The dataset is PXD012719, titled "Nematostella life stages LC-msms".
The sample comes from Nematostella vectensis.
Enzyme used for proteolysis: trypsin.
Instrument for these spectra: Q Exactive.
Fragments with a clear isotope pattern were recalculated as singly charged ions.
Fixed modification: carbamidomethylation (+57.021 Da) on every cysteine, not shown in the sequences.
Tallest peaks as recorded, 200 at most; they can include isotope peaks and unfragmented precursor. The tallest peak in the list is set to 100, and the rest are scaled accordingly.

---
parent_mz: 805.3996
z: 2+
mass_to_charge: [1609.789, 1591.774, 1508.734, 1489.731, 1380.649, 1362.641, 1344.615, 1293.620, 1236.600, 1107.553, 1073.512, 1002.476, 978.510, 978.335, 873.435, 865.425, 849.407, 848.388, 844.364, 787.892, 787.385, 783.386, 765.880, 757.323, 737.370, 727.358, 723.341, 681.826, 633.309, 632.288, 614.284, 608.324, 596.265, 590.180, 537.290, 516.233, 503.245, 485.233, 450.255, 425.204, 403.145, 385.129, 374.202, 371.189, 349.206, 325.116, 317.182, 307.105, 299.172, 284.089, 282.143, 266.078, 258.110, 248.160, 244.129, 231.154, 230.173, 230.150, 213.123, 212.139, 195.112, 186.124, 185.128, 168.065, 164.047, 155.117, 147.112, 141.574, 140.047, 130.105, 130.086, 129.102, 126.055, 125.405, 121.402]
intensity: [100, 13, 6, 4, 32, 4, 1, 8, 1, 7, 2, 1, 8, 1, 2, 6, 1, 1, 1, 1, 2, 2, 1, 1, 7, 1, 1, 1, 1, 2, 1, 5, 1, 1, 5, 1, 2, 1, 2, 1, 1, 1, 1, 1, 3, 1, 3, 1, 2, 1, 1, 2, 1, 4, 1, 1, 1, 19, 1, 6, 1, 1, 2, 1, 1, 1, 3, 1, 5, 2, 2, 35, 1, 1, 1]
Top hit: TKSGEELQEASTTTK - firm
Calculated mass: 1608.7843 Da | Precursor error: +0.2 ppm | Intensity explained: 86% | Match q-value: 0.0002 | Order taken from the database: none
Peak annotations: 129.102 = y1-H2O | 130.086 = y1-NH3 | 130.105 = y1-H2O isotope | 147.112 = y1 | 212.139 = b2-H2O | 213.123 = b2-NH3 | 230.150 = b2 | 231.154 = b2 isotope | 248.160 = y2 | 258.110 = int. QE | 299.172 = b3-H2O | 317.182 = b3 | 349.206 = y3 | 371.189 = int. ELQ | 374.202 = b4 | 403.145 = int. SGEE | 450.255 = y4 | 485.233 = b5-H2O | 503.245 = b5 | 537.290 = y5 | 608.324 = y6 | 614.284 = b6-H2O | 632.288 = b6 | 681.826 = b13^2 | 723.341 = b14-H2O^2 | 727.358 = b7-H2O | 737.370 = y7 | 865.425 = y8 | 873.435 = b8 | 978.510 = y9 | 1002.476 = b9 | 1073.512 = b10 | 1107.553 = y10 | 1236.600 = y11 | 1293.620 = y12 | 1344.615 = b13-H2O | 1362.641 = b13 | 1380.649 = y13 | 1508.734 = y14 | 1609.789 = parent